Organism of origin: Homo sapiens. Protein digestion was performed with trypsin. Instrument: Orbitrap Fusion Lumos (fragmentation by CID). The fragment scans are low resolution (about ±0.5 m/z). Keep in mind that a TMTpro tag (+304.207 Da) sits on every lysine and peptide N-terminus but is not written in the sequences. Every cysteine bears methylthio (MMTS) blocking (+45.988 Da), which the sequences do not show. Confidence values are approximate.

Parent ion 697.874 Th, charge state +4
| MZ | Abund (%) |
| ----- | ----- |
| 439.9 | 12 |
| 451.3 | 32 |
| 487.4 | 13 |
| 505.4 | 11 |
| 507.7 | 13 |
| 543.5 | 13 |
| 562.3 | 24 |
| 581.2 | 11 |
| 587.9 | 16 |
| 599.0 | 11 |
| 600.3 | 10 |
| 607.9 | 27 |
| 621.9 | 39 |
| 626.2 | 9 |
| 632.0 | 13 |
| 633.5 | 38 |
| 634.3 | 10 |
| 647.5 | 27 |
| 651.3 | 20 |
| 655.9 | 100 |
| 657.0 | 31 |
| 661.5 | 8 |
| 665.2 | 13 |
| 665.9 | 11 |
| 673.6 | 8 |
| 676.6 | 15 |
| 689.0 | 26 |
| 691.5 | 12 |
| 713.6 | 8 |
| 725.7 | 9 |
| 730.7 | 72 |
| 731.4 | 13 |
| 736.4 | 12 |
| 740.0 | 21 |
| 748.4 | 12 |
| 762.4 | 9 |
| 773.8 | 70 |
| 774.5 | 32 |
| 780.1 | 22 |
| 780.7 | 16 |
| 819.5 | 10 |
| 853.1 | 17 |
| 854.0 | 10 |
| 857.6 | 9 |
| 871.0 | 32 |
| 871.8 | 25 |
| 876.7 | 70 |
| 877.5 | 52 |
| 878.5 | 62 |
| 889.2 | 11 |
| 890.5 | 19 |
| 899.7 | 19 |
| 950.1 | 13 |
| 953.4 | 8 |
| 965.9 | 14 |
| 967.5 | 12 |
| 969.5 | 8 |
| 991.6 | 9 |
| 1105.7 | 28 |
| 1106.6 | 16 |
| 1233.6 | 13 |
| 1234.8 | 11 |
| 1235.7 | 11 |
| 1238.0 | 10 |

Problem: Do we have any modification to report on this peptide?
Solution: No modification to report.

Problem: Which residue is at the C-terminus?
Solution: K, lysine.

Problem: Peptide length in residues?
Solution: Number of residues: 18.

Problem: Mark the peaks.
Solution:
mz,ion
451.3,y1
487.4,b2-18
505.4,b2
543.5,y4^2
562.3,y9^3
621.9,b10^2
633.5,b3
634.3,b3 M+1
655.9,y6^2
676.6,y14^3
730.7,y7^2
740.0,b12^2
762.4,b4 or y16^3
819.5,b5
871.0,y10^2
890.5,b6
899.7,y11^2
950.1,y12^2
953.4,b16^2
991.6,b7
1105.7,b9
1106.6,b9 M+1

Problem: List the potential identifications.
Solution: SLQEGATGGHSCPQAMKK 99%

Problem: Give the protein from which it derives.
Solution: ALK tyrosine kinase receptor (ALK, Q9UM73), residues 895 to 912.

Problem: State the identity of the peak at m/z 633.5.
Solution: The peak at m/z 633.5 comes from b3, that is, the first 3 residues (SLQ), charge 1+.